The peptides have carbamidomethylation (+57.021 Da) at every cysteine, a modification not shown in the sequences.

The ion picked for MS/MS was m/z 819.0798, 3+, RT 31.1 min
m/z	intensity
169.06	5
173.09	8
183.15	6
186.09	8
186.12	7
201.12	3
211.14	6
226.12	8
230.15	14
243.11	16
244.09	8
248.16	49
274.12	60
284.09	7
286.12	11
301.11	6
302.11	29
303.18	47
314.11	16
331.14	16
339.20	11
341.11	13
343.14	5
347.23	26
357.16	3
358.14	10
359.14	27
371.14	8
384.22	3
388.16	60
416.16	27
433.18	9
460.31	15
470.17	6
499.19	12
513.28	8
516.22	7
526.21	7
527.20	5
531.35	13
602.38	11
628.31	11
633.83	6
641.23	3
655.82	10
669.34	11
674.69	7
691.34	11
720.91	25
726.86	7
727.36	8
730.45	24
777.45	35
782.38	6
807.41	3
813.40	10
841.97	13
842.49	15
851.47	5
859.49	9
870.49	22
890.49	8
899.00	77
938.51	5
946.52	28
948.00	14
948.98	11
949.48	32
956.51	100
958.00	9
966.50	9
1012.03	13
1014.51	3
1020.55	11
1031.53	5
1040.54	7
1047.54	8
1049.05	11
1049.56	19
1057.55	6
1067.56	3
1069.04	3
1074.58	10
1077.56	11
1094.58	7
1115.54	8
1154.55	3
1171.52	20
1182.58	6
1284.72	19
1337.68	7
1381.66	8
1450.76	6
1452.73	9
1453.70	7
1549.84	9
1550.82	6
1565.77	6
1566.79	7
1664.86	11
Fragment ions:
internal PL-CO	183.15
internal GQ	186.09
internal VT	201.12
internal PL	211.14
y2-H2O	230.15
internal GGQ	243.11
internal QD	244.09
y2	248.16
a3	274.12
internal GQD	301.11
b3	302.11
a4	331.14
internal PLQ	339.20
y3	347.23
internal GGQD	358.14
b4	359.14
a5	388.16
b5	416.16
y4	460.31
b6-H2O	526.21
y5	531.35
y6	602.38
b7-H2O	641.23
b14++	691.34
y14++	720.91
y8	730.45
y15++	777.45
precursor-NH3+++	813.40
y16++	841.97
y9	859.49
y17++	870.49
y18-NH3++	890.49
y18++	899.00
y10	946.52
y19-NH3++	948.00
y19++	956.51
y20-NH3++	1012.03
y20++	1020.55
y21-NH3++	1040.54
y21++	1049.05
y21++ isotope	1049.56
y11-NH3	1057.55
y22-NH3++	1069.04
y11	1074.58
y22++	1077.56
b12	1171.52
y13	1284.72
b14	1381.66
Assignment: D[Dehydrated]GFGGQDGGELRPLQSEGAAALVTK, 85%
Calculated monoisotopic mass: 2454.2139 Da
Precursor mass error: +1.5 ppm
Backbone bonds with an ion: 19 of 24
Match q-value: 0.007
Neutral mass: 2454.218 Da
Order not fixed by the main ion series: D1-F3, P13-L14, G18-A19, T24-K25

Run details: Taxonomy: Homo sapiens. Recorded for this sample: material: cell lysate GST pull-down; extract: GST affinity purification, tryptic peptides. Proteolysis: trypsin. Spectra were recorded on Q Exactive using HCD fragmentation.